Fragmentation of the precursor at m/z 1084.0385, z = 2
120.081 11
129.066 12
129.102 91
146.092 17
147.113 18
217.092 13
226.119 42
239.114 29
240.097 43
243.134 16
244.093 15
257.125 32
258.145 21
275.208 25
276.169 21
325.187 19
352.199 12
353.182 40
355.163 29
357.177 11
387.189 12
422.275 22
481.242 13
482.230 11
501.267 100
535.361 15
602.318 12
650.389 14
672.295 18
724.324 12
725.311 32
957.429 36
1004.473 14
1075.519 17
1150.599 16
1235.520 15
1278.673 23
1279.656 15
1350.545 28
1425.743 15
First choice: QQLENEFGAGAKEDDIFKK, very high, 99%
Calculated monoisotopic mass: 2166.0593 Da
Error: +1.4 ppm
Intensity explained: 63%
Bonds covered: 9 of 18
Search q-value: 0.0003
Source protein: DUF1960-domain-containing protein (AA0117_g9394, A0A177D7Q7)
Order taken from the database: L3-E6, G8-A9, G10-D14
Explained peaks:
120.08 → imm(F)
129.07 → internal-GA
129.10 → y1-H2O
147.11 → y1
239.11 → b2-H2O
240.10 → b2-NH3
243.13 → internal-LE
244.09 → internal-EN
257.13 → b2
258.15 → internal-KE
275.21 → y2
276.17 → internal-FK
352.20 → b3-H2O
353.18 → b3-NH3
357.18 → internal-LEN
422.28 → y3
481.24 → b4-H2O
482.23 → b4-NH3
535.36 → y4
602.32 → y11-H2O^2
650.39 → y5
724.32 → b6-H2O
725.31 → b6-NH3
1075.52 → prec-NH3^2
1150.60 → y10
1278.67 → y12
1425.74 → y13

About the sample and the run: Live conidia washed in ammonium bicarbonate, shaved with trypsin for 5 min, filtered and dried; secreted proteins purified by C4 SPE and digested. Nano-RSLC C18 reversed-phase, Q Exactive Plus/HF, positive mode, Top10 DDA with HCD. Proteins were proteolysed with trypsin.